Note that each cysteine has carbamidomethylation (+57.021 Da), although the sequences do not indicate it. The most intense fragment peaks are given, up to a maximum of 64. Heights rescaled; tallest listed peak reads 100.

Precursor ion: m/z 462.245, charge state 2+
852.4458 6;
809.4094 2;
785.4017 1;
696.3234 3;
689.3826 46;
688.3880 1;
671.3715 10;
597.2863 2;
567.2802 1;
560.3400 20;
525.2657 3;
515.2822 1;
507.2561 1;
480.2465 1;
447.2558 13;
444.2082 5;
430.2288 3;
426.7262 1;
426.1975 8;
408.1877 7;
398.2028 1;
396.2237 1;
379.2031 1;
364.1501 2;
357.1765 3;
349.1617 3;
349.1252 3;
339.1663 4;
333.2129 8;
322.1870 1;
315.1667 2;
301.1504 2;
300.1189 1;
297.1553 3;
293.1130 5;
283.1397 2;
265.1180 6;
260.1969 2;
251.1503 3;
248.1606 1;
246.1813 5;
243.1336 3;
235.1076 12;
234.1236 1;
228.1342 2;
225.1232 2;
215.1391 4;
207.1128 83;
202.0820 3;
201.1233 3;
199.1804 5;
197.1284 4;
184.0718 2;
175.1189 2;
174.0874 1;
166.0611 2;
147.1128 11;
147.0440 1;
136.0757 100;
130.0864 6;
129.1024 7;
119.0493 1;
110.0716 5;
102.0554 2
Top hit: AYELNSVK 50% or AYEINSVK 50%
These differ only by I and L, which have the same mass.
Precursor neutral mass: 922.475 Da
Peak assignments (best match): 136.0757: imm. Y, 207.1128: a2, 689.3826: y6, 560.3400: y5, 447.2558: y4, 235.1076: b2, 147.1128: y1, 671.3715: y6-H2O, 333.2129: y3, 129.1024: y1-H2O, 265.1180: int(YE-CO), 852.4458: y7, 130.0864: y1-NH3, 246.1813: y2, 293.1130: int(YE), 444.2082: int(ELNS), 339.1663: int(ELN-H2O), 215.1391: int(EL-CO), 430.2288: y4-NH3, 357.1765: int(ELN), 202.0820: int(NS), 297.1553: int(LNS-H2O), 243.1336: int(EL), 315.1667: int(LNS), 102.0554: imm. E, 283.1397: int(NSV-H2O), 364.1501: b3, 225.1232: int(EL-H2O), 301.1504: int(NSV), 184.0718: int(NS-H2O), 228.1342: int(LN), 426.7262: y7++, 174.0874: int(NS-CO)

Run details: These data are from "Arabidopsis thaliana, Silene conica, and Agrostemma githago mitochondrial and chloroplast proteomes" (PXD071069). Experimental condition: organism: Arabidopsis thaliana; strain: Col-0; material: purified chloroplasts from rosette leaves; time: about 9 weeks after sowing; medium: potting mix, short day (10 h light); extract: PreOmics iST lysis, S-trap tryptic digest. enzyme=trypsin. Instrument: Q Exactive HF, HCD.